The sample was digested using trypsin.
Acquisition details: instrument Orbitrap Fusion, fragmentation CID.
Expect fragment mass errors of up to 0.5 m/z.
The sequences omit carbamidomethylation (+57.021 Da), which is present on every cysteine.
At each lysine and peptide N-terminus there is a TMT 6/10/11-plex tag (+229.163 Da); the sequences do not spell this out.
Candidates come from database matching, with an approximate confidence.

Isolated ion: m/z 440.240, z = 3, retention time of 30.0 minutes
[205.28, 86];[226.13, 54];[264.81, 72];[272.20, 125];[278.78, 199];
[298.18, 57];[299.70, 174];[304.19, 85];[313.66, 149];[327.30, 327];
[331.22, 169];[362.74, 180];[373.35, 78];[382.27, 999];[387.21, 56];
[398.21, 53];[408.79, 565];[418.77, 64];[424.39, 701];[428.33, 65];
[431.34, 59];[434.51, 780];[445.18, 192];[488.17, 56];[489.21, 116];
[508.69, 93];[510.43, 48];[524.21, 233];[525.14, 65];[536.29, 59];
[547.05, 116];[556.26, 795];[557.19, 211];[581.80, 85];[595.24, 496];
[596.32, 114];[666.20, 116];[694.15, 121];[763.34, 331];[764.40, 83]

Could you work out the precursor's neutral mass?
Applying (m/z − 1.00728) × 3 yields 1317.698 Da.

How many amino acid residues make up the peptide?
The peptide is 10 residues long.

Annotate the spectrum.
205.28 → y3++
272.20 → y2
278.78 → b3++
298.18 → y5++
327.30 → b4++
331.22 → b1
362.74 → b5++
382.27 → y7++
398.21 → b6++
428.33 → b2
434.51 → prec-H2O+++
524.21 → y4
525.14 → y4 M+1
556.26 → b3
557.19 → b3 M+1
595.24 → y5
596.32 → y5 M+1
666.20 → y6
763.34 → y7
764.40 → y7 M+1

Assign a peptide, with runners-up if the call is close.
TPQPAADHPR
Confidence: confident, 99%

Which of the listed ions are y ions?
y2, y3, y4, y5, y6 and y7.

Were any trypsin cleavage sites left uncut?
Zero missed sites.